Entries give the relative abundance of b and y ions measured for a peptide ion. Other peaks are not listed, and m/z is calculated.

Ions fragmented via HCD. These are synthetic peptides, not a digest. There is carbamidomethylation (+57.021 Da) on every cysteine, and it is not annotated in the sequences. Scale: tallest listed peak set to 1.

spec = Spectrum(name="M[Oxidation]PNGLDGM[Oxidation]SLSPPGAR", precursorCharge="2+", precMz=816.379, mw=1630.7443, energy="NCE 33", Mz=np.array([175.119,245.095,246.156,303.178,359.138,400.230,416.160,497.283,529.244,584.315,637.314,644.271,694.335,697.399,742.862,931.467,988.488,1048.444,1103.515,1135.476,1216.599,1273.620,1387.663,1484.716]), ab=np.array([0.11,0.13,0.02,0.06,0.06,0.15,0.06,1.00,0.04,0.45,0.02,0.04,0.02,0.12,0.09,0.06,0.19,0.02,0.24,0.03,0.08,0.13,0.06,0.02]), annotation=["y1","b2","y2","y3","b3","y4","b4","y5","b5","y6","y13(2+)","b6","y14(2+)","y7","y15(2+)","y9","y10","b10","y11","b11","y12","y13","y14","y15"])

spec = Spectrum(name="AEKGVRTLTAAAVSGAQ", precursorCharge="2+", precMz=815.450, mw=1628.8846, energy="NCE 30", Mz=np.array([147.076,201.087,218.114,275.135,329.182,362.167,386.203,461.235,478.780,514.298,532.273,549.817,585.336,603.310,634.870,641.373,674.347,678.386,706.896,715.410,742.421,855.505,956.552,1027.589,1098.627,1145.627,1169.664,1268.732,1301.717,1355.764,1412.786,1483.823]), ab=np.array([0.93,0.12,0.35,0.18,0.02,0.54,0.07,0.17,0.02,0.09,0.08,0.39,1.00,0.04,0.35,0.04,0.02,0.15,0.23,0.04,0.27,0.07,0.05,0.13,0.24,0.02,0.46,0.62,0.06,0.15,0.12,0.15]), annotation=["y1","b2","y2","y3","b3","y4","b4","y5","b9(2+)","b10(2+)","y6","b11(2+)","b12(2+)","y7","b13(2+)","b6","y8","b14(2+)","b15(2+)","y15(2+)","b7","b8","b9","b10","b11","y12","b12","b13","y14","b14","b15","b16"])

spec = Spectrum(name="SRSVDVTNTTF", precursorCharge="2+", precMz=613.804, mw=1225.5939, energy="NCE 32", Mz=np.array([166.086,244.140,267.134,368.182,373.196,430.241,480.741,545.268,644.336,745.384,859.427,960.474,1061.522]), ab=np.array([0.50,0.04,0.54,0.04,0.05,0.11,0.13,1.00,0.83,0.86,0.98,0.49,0.16]), annotation=["y1","b2","y2","y3","b7(2+)","b4","b9(2+)","b5","b6","b7","b8","b9","b10"])

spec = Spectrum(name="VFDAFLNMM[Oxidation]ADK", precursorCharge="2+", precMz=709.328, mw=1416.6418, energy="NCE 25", Mz=np.array([147.113,247.144,262.140,333.177,362.171,433.208,480.212,493.228,580.277,586.260,611.253,659.794,693.361,725.296,838.380,985.448,1056.485,1171.512,1318.581]), ab=np.array([0.09,0.44,0.06,0.09,0.52,0.27,0.08,0.03,0.15,0.02,0.14,0.11,0.09,0.53,0.74,0.63,0.34,1.00,0.08]), annotation=["y1","b2","y2","y3","b3","b4","y4","y8(2+)","b5","y10(2+)","y5","y11(2+)","b6","y6","y7","y8","y9","y10","y11"])

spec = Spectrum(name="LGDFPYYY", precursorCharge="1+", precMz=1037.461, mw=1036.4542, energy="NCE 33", Mz=np.array([171.113,182.081,286.140,345.145,433.208,508.208,530.261,605.261,693.324,752.329,856.388]), ab=np.array([0.06,0.06,1.00,0.95,0.16,0.12,0.20,0.87,0.10,0.10,0.07]), annotation=["b2","y1","b3","y2","b4","y3","b5","y4","b6","y5","b7"])

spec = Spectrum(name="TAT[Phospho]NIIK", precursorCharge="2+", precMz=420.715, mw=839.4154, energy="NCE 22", Mz=np.array([147.113,173.092,260.197,354.106,370.191,373.281,468.149,487.324,581.233,668.338,694.317,739.375]), ab=np.array([1.00,0.85,0.34,0.06,0.10,0.05,0.06,0.20,0.35,0.73,0.15,0.42]), annotation=["y1","b2","y2","b3","y6(2+)","y3","b4","y4","b5","y5","b6","y6"])

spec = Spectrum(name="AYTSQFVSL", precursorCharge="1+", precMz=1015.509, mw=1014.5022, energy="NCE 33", Mz=np.array([219.134,235.108,336.155,423.187,551.246,698.314,797.383]), ab=np.array([0.18,1.00,0.94,0.17,0.34,0.59,0.07]), annotation=["y2","b2","b3","b4","b5","b6","b7"])

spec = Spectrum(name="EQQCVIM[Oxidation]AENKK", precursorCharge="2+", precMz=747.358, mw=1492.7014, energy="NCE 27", Mz=np.array([147.113,258.108,275.208,386.167,389.251,518.293,554.778,589.330,618.807,645.266,682.837,736.366,758.350,849.450,948.518,1108.549,1236.608]), ab=np.array([0.22,0.33,0.11,0.22,0.33,0.22,0.22,0.44,0.78,0.22,0.11,0.67,0.11,1.00,0.33,0.78,0.56]), annotation=["y1","b2","y2","b3","y3","y4","y9(2+)","y5","y10(2+)","b5","y11(2+)","y6","b6","y7","y8","y9","y10"])

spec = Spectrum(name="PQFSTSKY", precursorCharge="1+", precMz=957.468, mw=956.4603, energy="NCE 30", Mz=np.array([226.119,373.187,397.208,460.219,561.267,585.288,648.299,732.356,776.394,860.415]), ab=np.array([1.00,0.62,0.12,0.37,0.13,0.27,0.11,0.33,0.39,0.12]), annotation=["b2","b3","y3","b4","b5","y5","b6","y6","b7","y7"])

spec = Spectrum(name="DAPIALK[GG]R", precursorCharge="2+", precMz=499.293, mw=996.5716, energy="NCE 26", Mz=np.array([175.119,187.071,284.124,397.208,406.261,417.257,441.780,468.245,530.341,601.378,714.462,811.515]), ab=np.array([0.01,0.03,0.05,0.02,1.00,0.03,0.02,0.02,0.07,0.25,0.08,0.10]), annotation=["y1","b2","b3","b4","y6(2+)","y2","y7(2+)","b5","y3","y4","y5","y6"])